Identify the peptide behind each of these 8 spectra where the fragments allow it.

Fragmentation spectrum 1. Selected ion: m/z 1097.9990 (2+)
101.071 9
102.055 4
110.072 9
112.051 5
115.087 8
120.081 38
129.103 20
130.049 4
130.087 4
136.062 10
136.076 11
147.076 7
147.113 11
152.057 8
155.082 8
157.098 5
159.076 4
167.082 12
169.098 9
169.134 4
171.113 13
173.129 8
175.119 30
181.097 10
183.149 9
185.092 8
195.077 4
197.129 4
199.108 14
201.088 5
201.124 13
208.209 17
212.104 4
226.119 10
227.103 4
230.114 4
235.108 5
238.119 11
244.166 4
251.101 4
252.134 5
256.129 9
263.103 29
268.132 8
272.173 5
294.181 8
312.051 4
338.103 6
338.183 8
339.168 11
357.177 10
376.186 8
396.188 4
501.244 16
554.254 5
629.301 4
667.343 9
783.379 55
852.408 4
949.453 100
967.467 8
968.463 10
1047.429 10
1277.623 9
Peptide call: FDLSPTGTGSALPS[Phospho]PGQYYR picked at isotope +1 (very strong)
Modifications: phosphorylation on S14
Chemical formula: C95H141N24O34P
Monoisotopic mass: 2192.9780 Da
Neutral mass: 2193.983 Da (M+1 peak)
Marked peaks: 175.119 y1; 338.183 y2; 501.244 y3; 629.301 y4; 783.379 y6; 1047.429 y8; 263.103 b2; 376.186 b3; 852.408 y7-H3PO4; 949.453 y8-H3PO4; 1277.623 y12-H3PO4; 235.108 a2; 155.082 internal PG; 157.098 internal SP-CO; 159.076 internal TG; 167.082 internal SP-H2O; 171.113 internal PT-CO; 173.129 internal LS-CO; 181.097 internal PT-H2O; 185.092 internal SP; 199.108 internal PT; 201.124 internal LS; 238.119 internal PTG-H2O; 256.129 internal PTG; 357.177 internal PTGT; 101.071 imm Q; 120.081 imm F; 136.076 imm Y

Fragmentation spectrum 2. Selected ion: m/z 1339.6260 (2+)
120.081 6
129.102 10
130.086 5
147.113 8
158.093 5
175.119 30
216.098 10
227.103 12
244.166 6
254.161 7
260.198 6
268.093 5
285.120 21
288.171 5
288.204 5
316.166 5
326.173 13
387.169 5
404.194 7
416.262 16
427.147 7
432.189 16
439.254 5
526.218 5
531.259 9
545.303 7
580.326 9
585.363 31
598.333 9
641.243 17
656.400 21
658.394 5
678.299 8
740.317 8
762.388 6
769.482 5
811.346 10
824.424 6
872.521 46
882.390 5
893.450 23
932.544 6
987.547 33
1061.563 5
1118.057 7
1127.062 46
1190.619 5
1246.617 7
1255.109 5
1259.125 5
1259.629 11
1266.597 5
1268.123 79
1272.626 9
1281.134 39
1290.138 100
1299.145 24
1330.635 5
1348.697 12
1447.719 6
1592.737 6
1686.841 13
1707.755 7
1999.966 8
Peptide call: VGTS[Phospho]PRPESPAASNSGDDLTIEQLR picked at isotope +1 (moderate) or VGTSPRPES[Phospho]PAASNSGDDLTIEQLR picked at isotope +1 (very weak)
Too few site-determining ions to place the modification firmly.
Neutral mass: 2677.237 Da (M+1 peak)
Marked peaks under the best match: 175.119 y1; 288.204 y2; 416.262 y3; 545.303 y4; 658.394 y5; 872.521 y7; 987.547 y8; 1246.617 y11; 1447.719 y13; 1686.841 y16; 1999.966 y19; 1127.062 y21++; 678.299 b6; 158.093 y1-NH3; 1118.057 y21-H2O++; 580.326 b6-H3PO4; 893.450 b9-H3PO4; 1592.737 b17-H3PO4; 1707.755 b18-H3PO4; 129.102 a2; 1290.138 precursor-H3PO4++; 1330.635 precursor-NH3++; 227.103 internal PE; 254.161 internal PR

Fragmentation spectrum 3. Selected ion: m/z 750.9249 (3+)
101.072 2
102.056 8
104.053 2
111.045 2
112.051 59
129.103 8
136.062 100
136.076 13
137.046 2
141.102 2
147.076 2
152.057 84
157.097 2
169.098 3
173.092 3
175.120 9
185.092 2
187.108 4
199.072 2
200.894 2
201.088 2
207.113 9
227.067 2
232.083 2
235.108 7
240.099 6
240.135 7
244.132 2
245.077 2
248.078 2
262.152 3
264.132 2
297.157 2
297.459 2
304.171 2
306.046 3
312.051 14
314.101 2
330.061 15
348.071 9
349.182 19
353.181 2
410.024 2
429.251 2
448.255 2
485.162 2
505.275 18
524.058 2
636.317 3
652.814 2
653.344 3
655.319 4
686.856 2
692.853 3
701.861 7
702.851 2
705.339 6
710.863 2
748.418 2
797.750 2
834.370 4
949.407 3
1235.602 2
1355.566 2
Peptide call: YAEQQGS[Phospho]DDEDES[Phospho]MGVSSR picked at isotope +1 (very strong)
Modifications: phosphorylation on S7 and phosphorylation on S13
Chemical formula: C81H126N24O45P2S
Monoisotopic mass: 2248.7505 Da
Neutral mass: 2249.753 Da (M+1 peak)
Marked peaks: 175.120 y1; 262.152 y2; 349.182 y3; 448.255 y4; 505.275 y5; 636.317 y6; 235.108 b2; 244.132 y5-H2O++; 705.339 y7-H3PO4; 949.407 y9-H3PO4; 207.113 a2; 101.072 imm Q; 102.056 imm E; 104.053 imm M; 136.076 imm Y

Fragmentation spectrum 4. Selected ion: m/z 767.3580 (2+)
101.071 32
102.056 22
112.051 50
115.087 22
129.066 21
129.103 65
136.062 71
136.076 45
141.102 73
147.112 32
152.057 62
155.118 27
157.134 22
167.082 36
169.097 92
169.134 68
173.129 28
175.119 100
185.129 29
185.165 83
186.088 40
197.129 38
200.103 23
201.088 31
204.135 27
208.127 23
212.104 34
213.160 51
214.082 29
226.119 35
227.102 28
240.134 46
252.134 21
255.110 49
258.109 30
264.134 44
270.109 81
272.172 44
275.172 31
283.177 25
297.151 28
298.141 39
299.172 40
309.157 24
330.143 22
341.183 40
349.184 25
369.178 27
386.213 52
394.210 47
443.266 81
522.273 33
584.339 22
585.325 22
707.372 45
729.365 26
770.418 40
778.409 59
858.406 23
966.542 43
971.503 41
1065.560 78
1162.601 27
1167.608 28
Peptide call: AES[Phospho]VSSIAGTTVSSR picked at isotope +2 (strong)
Modifications: phosphorylation on S3
Chemical formula: C58H103N18O28P
Monoisotopic mass: 1530.6927 Da
Neutral mass: 1532.701 Da (M+2 peak)
Marked peaks: 175.119 y1; 349.184 y3; 707.372 y7; 778.409 y8; 1065.560 y11; 201.088 b2; 270.109 b3-H3PO4; 369.178 b4-H3PO4; 102.056 imm E

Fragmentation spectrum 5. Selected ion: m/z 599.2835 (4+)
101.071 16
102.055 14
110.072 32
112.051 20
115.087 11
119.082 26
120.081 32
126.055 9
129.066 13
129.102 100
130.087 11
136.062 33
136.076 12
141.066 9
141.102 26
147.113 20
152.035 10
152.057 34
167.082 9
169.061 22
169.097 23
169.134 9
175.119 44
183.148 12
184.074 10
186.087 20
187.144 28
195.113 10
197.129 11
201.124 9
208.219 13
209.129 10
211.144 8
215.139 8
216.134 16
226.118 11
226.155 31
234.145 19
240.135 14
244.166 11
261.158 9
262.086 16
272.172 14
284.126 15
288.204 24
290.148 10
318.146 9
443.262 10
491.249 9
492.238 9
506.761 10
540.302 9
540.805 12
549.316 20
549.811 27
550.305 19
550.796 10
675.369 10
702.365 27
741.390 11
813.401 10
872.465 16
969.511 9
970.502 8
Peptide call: GQGNGDRPATAELS[Phospho]KEPLEESK picked at isotope +1 (very weak) or GQGNGDRPAT[Phospho]AELSKEPLEESK picked at isotope +1 (very weak)
Too few site-determining ions to place the modification firmly.
Neutral mass: 2393.105 Da (M+1 peak)
Marked peaks under the best match: 147.113 y1; 234.145 y2; 492.238 y4; 702.365 y6; 186.087 b2; 129.102 y1-H2O; 130.087 y1-NH3; 216.134 y2-H2O; 813.401 y7-H2O; 169.061 b2-NH3; 101.071 imm Q; 102.055 imm E

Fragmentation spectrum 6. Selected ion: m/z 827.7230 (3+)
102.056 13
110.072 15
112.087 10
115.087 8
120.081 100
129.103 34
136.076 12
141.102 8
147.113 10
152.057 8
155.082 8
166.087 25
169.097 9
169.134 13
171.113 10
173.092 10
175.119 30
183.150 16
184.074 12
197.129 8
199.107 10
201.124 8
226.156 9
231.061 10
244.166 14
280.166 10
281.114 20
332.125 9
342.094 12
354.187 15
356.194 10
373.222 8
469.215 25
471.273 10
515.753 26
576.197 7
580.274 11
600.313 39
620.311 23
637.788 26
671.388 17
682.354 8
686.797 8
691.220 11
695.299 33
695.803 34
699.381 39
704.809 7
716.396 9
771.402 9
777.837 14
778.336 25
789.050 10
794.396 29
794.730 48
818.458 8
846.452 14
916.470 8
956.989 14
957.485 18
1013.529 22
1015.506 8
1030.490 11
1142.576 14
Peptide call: RNT[Phospho]DLRDSIADEPAEETLPTR picked at isotope +2 (strong)
Modifications: phosphorylation on T3
Chemical formula: C98H164N31O42P
Monoisotopic mass: 2478.1388 Da
Neutral mass: 2480.147 Da (M+2 peak)
Marked peaks: 175.119 y1; 373.222 y3; 716.396 y6; 916.470 y8; 1013.529 y9; 1142.576 y10; 956.989 y17++; 356.194 y3-NH3; 699.381 y6-NH3; 354.187 b3-H3PO4; 469.215 b4-H3PO4; 332.125 b5-NH3++; 620.311 b11-H3PO4++; 794.396 precursor-H3PO4+++; 102.056 imm E; 112.087 imm R-NH3; 794.730 precursor-H3PO4+++ 13C; 957.485 y17++ 13C

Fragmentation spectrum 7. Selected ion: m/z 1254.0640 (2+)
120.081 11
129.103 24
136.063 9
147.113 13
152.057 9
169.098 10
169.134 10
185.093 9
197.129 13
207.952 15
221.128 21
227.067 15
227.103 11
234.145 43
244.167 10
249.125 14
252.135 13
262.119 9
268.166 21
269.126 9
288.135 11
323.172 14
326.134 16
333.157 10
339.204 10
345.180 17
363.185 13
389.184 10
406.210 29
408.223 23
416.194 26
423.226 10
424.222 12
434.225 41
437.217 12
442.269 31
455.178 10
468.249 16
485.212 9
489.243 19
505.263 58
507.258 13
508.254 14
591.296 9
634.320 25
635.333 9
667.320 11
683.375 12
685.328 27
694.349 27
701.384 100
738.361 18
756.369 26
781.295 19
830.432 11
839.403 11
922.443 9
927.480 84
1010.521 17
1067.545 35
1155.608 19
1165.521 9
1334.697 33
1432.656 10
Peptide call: TFGGASSLATT[Phospho]PAVGT[Phospho]PEPVAAESK picked at isotope +1 (weak) or TFGGASS[Phospho]LATTPAVGT[Phospho]PEPVAAESK picked at isotope +1 (very weak) or TFGGAS[Phospho]SLATTPAVGT[Phospho]PEPVAAESK picked at isotope +1 (very weak) or TFGGASSLAT[Phospho]TPAVGT[Phospho]PEPVAAESK picked at isotope +1 (very weak)
Too few site-determining ions to place the modification firmly.
Neutral mass: 2506.113 Da (M+1 peak)
Marked peaks under the best match: 147.113 y1; 234.145 y2; 363.185 y3; 434.225 y4; 505.263 y5; 701.384 y7; 830.432 y8; 927.480 y9; 1165.521 y11; 249.125 b2; 129.103 y1-H2O; 345.180 y3-H2O; 683.375 y7-H2O; 1010.521 y10-H3PO4; 1067.545 y11-H3PO4; 1334.697 y14-H3PO4; 288.135 b3-H2O; 416.194 b5-H2O; 221.128 a2; 169.098 internal PA; 169.134 internal PV-CO; 197.129 internal PV; 227.103 internal PE; 262.119 internal FGG; 268.166 internal PAV; 333.157 internal FGGA; 339.204 internal PVAA; 423.226 internal PEPV; 468.249 internal PVAAE; 120.081 imm F

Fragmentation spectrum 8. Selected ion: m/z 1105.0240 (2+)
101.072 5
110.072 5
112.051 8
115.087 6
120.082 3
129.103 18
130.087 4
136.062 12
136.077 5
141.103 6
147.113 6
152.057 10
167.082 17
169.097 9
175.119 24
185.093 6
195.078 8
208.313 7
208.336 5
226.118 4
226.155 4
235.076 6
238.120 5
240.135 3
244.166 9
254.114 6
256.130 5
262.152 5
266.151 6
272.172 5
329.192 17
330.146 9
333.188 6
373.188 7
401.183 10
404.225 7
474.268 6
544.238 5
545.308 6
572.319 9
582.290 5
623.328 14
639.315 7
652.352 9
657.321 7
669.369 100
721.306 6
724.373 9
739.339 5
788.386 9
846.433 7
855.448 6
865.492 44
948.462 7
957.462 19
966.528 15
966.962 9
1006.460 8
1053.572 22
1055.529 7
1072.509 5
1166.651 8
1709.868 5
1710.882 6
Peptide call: YS[Phospho]PAPSSGSQLSTPVPPAAASR picked at isotope +1 (strong)
Modifications: phosphorylation on S2
Chemical formula: C92H147N26O35P
Monoisotopic mass: 2207.0260 Da
Neutral mass: 2208.033 Da (M+1 peak)
Marked peaks: 175.119 y1; 262.152 y2; 333.188 y3; 404.225 y4; 572.319 y6; 669.369 y7; 865.492 y9; 966.528 y10; 1053.572 y11; 1166.651 y12; 1709.868 y18; 855.448 y18++; 652.352 y7-NH3; 846.433 y18-H2O++; 330.146 b3-H3PO4; 401.183 b4-H3PO4; 1055.529 precursor-H3PO4++; 141.103 internal PA-CO; 167.082 internal PS-H2O; 169.097 internal PA; 185.093 internal PS; 238.120 internal APS-H2O; 240.135 internal PAA; 256.130 internal APS; 266.151 internal PAP; 544.238 internal PSSGSQ; 101.072 imm Q; 136.077 imm Y; 1710.882 y18 13C

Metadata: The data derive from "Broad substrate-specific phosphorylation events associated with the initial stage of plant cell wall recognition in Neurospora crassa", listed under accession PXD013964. Sample species: Neurospora crassa. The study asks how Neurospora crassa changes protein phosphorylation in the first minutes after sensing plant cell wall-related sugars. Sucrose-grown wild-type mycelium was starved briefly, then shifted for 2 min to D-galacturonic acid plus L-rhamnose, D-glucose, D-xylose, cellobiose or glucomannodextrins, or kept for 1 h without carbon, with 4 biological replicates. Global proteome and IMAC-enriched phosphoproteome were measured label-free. Protease for the digest: trypsin. MS/MS acquired on Q Exactive.